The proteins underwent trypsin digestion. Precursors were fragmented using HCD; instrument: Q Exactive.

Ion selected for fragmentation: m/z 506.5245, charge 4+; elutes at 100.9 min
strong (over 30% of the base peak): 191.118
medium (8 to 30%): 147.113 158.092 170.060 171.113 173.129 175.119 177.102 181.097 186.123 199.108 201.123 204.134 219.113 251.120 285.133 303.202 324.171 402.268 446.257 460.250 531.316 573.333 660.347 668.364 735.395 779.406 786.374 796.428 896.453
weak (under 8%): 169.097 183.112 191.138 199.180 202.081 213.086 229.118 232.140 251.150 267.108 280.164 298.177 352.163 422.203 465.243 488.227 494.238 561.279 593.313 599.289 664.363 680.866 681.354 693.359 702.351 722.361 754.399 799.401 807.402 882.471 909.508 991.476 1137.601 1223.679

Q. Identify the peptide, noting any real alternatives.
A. AFPTVFHSNLIQHEVVGK
Reliability: 0.99

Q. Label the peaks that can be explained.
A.
mz,ion
191.118,a2
204.134,y2
219.113,b2
303.202,y3
147.113,y1
796.428,y7
531.316,y5
779.406,y7-17
668.364,y6
402.268,y4
446.257,y8-18^2
186.123,y2-18
280.164,int PTV-18
680.866,y12^2
298.177,int PTV
1223.679,y11
909.508,y8
754.399,y13^2
465.243,int HEVV
494.238,int QHEV

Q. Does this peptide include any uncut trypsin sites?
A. Missed cleavages: none.